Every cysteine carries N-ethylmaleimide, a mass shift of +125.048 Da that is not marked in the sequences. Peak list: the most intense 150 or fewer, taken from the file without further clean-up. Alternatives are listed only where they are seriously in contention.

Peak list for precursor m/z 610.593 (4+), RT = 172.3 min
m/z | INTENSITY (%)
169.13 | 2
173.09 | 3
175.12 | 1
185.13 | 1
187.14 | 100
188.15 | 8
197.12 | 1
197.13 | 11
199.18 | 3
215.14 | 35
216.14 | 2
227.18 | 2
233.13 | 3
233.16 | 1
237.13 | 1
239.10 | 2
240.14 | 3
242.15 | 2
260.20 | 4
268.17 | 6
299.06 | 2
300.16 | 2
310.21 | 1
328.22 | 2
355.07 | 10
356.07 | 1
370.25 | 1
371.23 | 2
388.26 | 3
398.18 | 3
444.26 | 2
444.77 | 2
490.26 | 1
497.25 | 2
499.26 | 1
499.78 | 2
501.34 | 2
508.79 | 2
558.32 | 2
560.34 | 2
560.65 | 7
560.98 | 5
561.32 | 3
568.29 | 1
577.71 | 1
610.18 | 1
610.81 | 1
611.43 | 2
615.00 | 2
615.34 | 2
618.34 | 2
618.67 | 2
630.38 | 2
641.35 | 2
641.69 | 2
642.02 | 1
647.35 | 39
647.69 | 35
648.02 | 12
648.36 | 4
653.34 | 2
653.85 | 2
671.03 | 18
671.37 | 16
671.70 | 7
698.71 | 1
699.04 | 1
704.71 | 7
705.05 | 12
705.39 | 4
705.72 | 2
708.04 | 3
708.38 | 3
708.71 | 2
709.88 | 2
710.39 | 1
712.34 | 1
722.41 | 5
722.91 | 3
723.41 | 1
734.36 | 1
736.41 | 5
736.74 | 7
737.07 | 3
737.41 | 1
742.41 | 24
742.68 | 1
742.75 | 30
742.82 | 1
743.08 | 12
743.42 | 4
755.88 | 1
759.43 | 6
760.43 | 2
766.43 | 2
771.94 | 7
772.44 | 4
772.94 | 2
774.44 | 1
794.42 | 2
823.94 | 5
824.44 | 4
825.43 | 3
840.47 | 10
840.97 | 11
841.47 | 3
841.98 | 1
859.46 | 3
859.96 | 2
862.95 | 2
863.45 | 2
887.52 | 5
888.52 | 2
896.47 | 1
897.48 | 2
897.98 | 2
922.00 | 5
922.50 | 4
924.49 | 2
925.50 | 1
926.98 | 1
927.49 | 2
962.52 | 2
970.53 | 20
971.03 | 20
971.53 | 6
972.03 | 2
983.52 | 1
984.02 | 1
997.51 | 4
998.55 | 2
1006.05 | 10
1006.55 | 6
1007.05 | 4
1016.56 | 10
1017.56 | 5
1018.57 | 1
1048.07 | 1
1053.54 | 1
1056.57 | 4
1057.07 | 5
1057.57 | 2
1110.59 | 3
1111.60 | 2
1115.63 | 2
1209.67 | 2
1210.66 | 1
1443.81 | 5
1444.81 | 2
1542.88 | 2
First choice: TLLTAPYHVTNLVEKEEIQLK
Confidence: 99%
Calculated mass: 2438.3421 Da | From protein: RE14391p (Sec63, Q9VS57) | Location: 656-676 | Observed mass: 2438.343 Da | Order not fixed by the main ion series: T1-L2, T10-L12, L20-K21
Identified fragments:
- 260.20: y2+ +LK
- 388.26: y3+ +Q
- 501.34: y4+ +I
- 630.38: y5+ +E
- 759.43: y6+ +E
- 887.52: y7+ +K
- 444.26: y7++
- 1016.56: y8+ +E
- 508.79: y8++
- 1115.63: y9+ +V
- 558.32: y9++
- 1443.81: y12+ +TNL
- 722.41: y12++
- 1542.88: y13+ +V
- 771.94: y13++
- 840.47: y14++ +H
- 560.65: y14+++
- 922.00: y15++ +Y
- 615.00: y15+++
- 970.53: y16++ +P
- 647.35: y16+++
- 1006.05: y17++ +A
- 671.03: y17+++
- 1056.57: y18++ +T
- 704.71: y18+++
- 742.41: y19+++ +L
- 215.14: b2+ +TL
- 328.22: b3+ +L
- 897.48: b8+
- 370.25: y3-H2O+
- 371.23: y3-NH3+
- 998.55: y8-H2O+
- 499.78: y8-H2O++
- 1048.07: y18-NH3++
- 197.13: b2-H2O+
- 310.21: b3-H2O+
- 187.14: a2+
- 173.09: int TA
- 199.18: int LL-CO
- 227.18: int LL
- 237.13: int HV
- 242.15: int IQ
- 398.18: int PYH
- 497.25: int PYHV
- 712.34: int PYHVTN
- 188.15: a2+ M+1
- 216.14: b2+ M+1
- 444.77: y7++ M+1
- 560.98: y14+++ M+1
- 561.32: y14+++ M+2
- 615.34: y15+++ M+1
- 647.69: y16+++ M+1
- 648.02: y16+++ M+2
- 648.36: y16+++ M+3
- 671.37: y17+++ M+1
- 671.70: y17+++ M+2
- 705.05: y18+++ M+1
- 705.39: y18+++ M+2
- 705.72: y18+++ M+3
- 722.91: y12++ M+1
- 723.41: y12++ M+2
- 742.75: y19+++ M+1
- 743.08: y19+++ M+2
- 743.42: y19+++ M+3
- 760.43: y6+ M+1
- 772.44: y13++ M+1
- 772.94: y13++ M+2
- 840.97: y14++ M+1
- 841.47: y14++ M+2
- 841.98: y14++ M+3
- 888.52: y7+ M+1
- 922.50: y15++ M+1
- 971.03: y16++ M+1
- 971.53: y16++ M+2
- 972.03: y16++ M+3
- 1006.55: y17++ M+1
- 1007.05: y17++ M+2
- 1017.56: y8+ M+1
- 1018.57: y8+ M+2
- 1057.07: y18++ M+1
- 1057.57: y18++ M+2
- 1444.81: y12+ M+1

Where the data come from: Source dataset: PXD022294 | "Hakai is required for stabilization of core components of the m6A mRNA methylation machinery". Sample from Drosophila melanogaster. Experimental condition: strain: S2R+; material: cells; genotype: control knockdown (lacZ dsRNA). Cleaved with trypsin. For these measurements the instrument was Q Exactive Plus and fragmentation was done by HCD.